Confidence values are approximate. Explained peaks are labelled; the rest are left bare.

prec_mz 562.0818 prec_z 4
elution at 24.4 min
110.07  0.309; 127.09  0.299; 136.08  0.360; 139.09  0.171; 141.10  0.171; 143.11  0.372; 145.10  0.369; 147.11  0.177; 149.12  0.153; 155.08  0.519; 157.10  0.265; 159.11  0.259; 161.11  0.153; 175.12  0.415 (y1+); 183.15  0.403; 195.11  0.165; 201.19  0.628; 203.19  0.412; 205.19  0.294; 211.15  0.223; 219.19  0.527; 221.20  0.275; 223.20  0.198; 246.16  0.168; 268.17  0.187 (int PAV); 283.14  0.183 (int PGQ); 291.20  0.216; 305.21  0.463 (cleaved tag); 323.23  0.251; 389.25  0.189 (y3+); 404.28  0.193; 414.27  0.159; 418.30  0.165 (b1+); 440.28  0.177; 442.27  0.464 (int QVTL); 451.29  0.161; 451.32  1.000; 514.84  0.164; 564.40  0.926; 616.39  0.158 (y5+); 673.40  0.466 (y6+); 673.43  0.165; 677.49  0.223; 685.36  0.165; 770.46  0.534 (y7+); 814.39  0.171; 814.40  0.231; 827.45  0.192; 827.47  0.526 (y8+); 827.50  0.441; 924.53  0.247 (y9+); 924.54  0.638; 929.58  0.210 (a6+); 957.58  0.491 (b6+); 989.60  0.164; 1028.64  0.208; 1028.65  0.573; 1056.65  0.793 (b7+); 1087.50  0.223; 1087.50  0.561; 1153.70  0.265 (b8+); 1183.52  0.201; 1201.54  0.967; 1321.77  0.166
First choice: [iTRAQ8plex]-LQSRPAVPPAPGPGQVTLR, probability 99%
PTMs: an iTRAQ 8-plex tag on the N-terminus; Chemical formula: C93[13C]7H169N30[15N]O27; Calculated mass: 2244.3009 Da; Mass error: -1.3 ppm; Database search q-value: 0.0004; From protein: Enoyl reductase (ER) domain-containing protein (VAT1, A0ABI7WPM1); Location: 150-168; Species: Felis catus; Neutral mass: 2244.298 Da; Residues whose order the peaks leave open: Q2-A6, P9-A10, Q15-V16, T17-L18

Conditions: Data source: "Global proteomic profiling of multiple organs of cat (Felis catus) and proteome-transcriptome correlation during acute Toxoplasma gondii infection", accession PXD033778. Species sampled: Felis catus. Sample details: time: 7 days post-infection. Digest: trypsin. Mass spectrometer: TripleTOF 5600.